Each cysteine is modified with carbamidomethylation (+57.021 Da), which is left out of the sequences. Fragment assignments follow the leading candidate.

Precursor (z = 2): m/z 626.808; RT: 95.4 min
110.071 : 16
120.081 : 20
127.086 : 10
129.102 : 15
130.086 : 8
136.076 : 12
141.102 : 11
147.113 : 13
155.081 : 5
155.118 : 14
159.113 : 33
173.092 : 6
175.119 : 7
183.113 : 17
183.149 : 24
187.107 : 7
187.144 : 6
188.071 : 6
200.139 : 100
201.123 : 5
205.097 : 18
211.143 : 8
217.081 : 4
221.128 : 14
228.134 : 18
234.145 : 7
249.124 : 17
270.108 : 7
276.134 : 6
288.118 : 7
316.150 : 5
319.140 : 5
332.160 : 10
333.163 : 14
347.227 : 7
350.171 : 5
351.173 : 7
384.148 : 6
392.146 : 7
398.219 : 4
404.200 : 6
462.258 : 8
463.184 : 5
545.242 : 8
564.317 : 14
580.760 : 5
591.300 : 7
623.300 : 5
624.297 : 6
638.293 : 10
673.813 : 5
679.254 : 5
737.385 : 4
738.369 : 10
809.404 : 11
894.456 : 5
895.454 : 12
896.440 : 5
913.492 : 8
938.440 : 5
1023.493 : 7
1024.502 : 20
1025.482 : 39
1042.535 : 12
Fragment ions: 200.139 = a2 | 1025.482 = y9 | 120.081 = F immonium | 228.134 = b2 | 129.102 = y1-H2O | 147.113 = y1 | 809.404 = y7 | 738.369 = y6 | 462.258 = y4 | 130.086 = y1-NH3 | 347.227 = y3 | 288.118 = internal SEA | 270.108 = internal SEA-H2O | 591.300 = y5 | 234.145 = y2 | 392.146 = internal FED | 316.150 = internal DLS | 463.184 = internal AFED | 938.440 = y8
Proposed sequence: NISEAFEDLSK
Certainty: 99%
Modified residues: none; Calculated mass: 1251.5983 Da; Intensity explained: 41%; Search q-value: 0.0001; Species: Mus musculus; Observed mass: 1251.601 Da; Order not fixed by the main ion series: N1-I2

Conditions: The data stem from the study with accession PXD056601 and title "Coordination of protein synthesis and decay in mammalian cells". Source organism: Mus musculus. Protease used: trypsin. MS/MS on Orbitrap Exploris 480, fragmentation by HCD.